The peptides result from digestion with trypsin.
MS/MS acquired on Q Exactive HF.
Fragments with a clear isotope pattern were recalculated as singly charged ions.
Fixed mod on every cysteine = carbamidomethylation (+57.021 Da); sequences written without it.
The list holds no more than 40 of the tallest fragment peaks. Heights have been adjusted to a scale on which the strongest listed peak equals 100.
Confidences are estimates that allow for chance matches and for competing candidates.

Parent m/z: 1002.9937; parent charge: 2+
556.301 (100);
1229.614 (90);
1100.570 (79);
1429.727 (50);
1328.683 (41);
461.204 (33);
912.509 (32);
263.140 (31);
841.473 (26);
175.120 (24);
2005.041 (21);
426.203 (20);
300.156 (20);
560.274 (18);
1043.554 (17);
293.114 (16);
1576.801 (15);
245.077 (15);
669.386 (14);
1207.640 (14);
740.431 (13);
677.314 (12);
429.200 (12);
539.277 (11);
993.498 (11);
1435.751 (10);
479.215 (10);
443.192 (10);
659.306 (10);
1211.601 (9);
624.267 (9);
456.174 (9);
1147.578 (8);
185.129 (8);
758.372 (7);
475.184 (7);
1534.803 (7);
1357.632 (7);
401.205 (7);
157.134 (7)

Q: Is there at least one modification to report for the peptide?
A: None.

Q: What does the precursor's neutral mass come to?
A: Take the m/z, subtract 1.00728, multiply what remains by 2, and you get 2003.973 Da.

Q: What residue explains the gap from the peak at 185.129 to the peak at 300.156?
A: A residue mass of 115.027, that of aspartate (D), matches the observed gap of 115.027.

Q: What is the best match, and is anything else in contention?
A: ALDEFTVEGMATAIPFHR
Confidence in the match: confident, 99%

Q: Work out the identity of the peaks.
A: 157.134 -> a2, 175.120 -> y1, 185.129 -> b2, 245.077 -> internal DE, 300.156 -> b3, 401.205 -> a4, 429.200 -> b4, 539.277 -> y4-NH3, 556.301 -> y4, 659.306 -> b6-H2O, 669.386 -> y5, 677.314 -> b6, 758.372 -> b7-H2O, 841.473 -> y7, 912.509 -> y8, 1043.554 -> y9, 1100.570 -> y10, 1211.601 -> y11-H2O, 1229.614 -> y11, 1328.683 -> y12, 1429.727 -> y13, 1576.801 -> y14

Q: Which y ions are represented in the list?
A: y1, y4, y5, y7, y8, y9, y10, y11, y12, y13 and y14.